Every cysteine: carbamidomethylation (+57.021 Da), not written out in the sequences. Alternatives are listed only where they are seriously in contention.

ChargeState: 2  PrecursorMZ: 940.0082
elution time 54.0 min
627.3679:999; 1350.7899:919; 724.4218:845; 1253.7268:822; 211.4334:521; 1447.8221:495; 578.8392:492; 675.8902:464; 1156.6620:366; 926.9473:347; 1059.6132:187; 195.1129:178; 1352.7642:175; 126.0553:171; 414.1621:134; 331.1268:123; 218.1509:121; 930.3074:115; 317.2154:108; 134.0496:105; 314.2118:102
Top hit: TDNTPPPPPVAYAQIVAK
Conf.: probable, 90%
Modifications: none
Elemental formula: C86H135N21O26
Theoretical neutral mass: 1877.9887 Da
Precursor mass error: +7.0 ppm
Matched intensity: 80%
Bonds covered: 8 of 17
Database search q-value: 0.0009
Protein match: Diaminopimelate decarboxylase (lysA, Q57AS1)
Residues: 246-263
Neutral mass: 1878.002 Da
Residues whose order the peaks leave open: T1-N3, P9-I15, A17-K18
Peak annotations:
m/z 218.1509: y2
m/z 317.2154: y3
m/z 1059.6132: y10
m/z 1156.6620: y11
m/z 578.8392: y11++
m/z 1253.7268: y12
m/z 627.3679: y12++
m/z 1350.7899: y13
m/z 675.8902: y13++
m/z 1447.8221: y14
m/z 724.4218: y14++
m/z 331.1268: b3
m/z 414.1621: b4-H2O
m/z 195.1129: internal-PP

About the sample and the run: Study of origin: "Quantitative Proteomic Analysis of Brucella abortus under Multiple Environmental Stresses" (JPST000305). Source species: Brucella abortus. Sample details: strain: 104-M; material: cells. Proteolytic enzyme: trypsin. Note that the instrument was Q Exactive.